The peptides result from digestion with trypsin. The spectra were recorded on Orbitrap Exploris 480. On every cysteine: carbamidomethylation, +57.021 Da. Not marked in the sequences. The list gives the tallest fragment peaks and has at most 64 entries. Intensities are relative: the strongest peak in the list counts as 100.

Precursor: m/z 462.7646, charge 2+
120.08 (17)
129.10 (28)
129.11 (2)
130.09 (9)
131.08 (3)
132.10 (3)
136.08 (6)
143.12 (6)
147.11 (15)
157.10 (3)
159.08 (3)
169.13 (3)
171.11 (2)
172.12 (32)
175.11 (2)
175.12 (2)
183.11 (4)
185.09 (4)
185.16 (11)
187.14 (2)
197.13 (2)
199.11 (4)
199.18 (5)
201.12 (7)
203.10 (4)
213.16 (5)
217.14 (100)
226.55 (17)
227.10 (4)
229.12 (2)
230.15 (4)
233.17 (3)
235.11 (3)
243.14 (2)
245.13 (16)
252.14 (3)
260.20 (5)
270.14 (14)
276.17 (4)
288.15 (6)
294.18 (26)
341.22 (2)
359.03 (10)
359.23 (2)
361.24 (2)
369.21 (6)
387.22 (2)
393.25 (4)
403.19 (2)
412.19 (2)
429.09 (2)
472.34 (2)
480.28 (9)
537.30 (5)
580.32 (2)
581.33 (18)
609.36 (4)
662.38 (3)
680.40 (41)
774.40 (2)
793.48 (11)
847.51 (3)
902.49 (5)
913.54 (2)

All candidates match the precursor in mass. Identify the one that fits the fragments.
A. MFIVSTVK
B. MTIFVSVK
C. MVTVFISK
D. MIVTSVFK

MIVTSVFK, choice D.

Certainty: 99%
Matched peaks: y1 (147.11) | y2 (294.18) | y3 (393.25) | y4 (480.28) | y5 (581.33) | y6 (680.40) | y7 (793.48) | b2 (245.13) | y1-H2O (129.10) | y1-NH3 (130.09) | y2-H2O (276.17) | a2 (217.14) | internal VT-H2O (183.11) | internal IV-CO (185.16) | internal VT (201.12) | internal IV (213.16) | internal VTS-H2O (270.14) | internal VTS (288.15) | internal VTSV (387.22) | imm. F (120.08)